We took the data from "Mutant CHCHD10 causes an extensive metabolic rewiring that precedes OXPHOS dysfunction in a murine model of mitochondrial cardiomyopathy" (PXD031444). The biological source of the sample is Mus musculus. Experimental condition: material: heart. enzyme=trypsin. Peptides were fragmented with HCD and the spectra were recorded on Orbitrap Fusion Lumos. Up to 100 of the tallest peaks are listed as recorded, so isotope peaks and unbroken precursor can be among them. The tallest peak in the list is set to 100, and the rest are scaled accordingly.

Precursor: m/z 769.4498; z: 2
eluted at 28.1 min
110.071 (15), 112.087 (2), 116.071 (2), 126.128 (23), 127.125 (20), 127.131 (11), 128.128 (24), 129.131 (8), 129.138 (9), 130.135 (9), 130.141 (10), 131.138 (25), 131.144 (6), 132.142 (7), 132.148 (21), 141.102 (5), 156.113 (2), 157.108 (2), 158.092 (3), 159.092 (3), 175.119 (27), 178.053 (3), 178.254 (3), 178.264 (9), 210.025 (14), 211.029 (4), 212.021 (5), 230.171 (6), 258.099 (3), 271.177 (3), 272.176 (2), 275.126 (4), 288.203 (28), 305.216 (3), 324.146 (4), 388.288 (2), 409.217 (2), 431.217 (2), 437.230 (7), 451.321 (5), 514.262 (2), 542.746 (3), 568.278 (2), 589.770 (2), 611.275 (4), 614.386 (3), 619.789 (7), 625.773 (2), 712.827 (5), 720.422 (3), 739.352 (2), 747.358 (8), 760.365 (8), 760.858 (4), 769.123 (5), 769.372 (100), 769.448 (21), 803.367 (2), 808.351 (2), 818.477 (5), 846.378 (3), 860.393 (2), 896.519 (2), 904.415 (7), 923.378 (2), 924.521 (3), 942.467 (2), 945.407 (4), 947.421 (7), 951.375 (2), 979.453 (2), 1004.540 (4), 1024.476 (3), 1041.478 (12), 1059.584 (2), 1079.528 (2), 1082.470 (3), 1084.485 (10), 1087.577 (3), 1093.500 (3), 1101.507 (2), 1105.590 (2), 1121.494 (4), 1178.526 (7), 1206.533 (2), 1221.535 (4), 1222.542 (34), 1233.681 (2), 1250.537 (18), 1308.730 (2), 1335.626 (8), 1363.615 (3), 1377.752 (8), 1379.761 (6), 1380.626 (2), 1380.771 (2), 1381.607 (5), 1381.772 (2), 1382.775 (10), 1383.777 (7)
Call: K(+304.21)TGEGFYK(+304.21)
Chance of being right: 65%
Close rivals: (+304.21)-KTGEGFYK(+304.21) (confidence 15%)
Positional isomers that this scan does not fully resolve.
Source protein: Hydroxyacyl-coenzyme A dehydrogenase, mitochondrial (Hadh, Q61425); Residues: 305-312; Taxon: Mus musculus; Neutral mass: 1536.885 Da
Assigned peaks (first sequence): 126.128 reporter | 127.125 reporter | 127.131 reporter | 128.128 reporter | 129.131 reporter | 129.138 reporter | 130.135 reporter | 130.141 reporter | 131.138 reporter | 131.144 reporter | 132.142 reporter | 132.148 reporter | 305.216 whole tag | 451.321 y1 | 614.386 y2 | 720.422 b4 | 769.448 precursor(2+) | 818.477 y4 | 896.519 a6 | 924.521 b6 | 1004.540 y6 | 1059.584 a7 | 1087.577 b7 | 1105.590 y7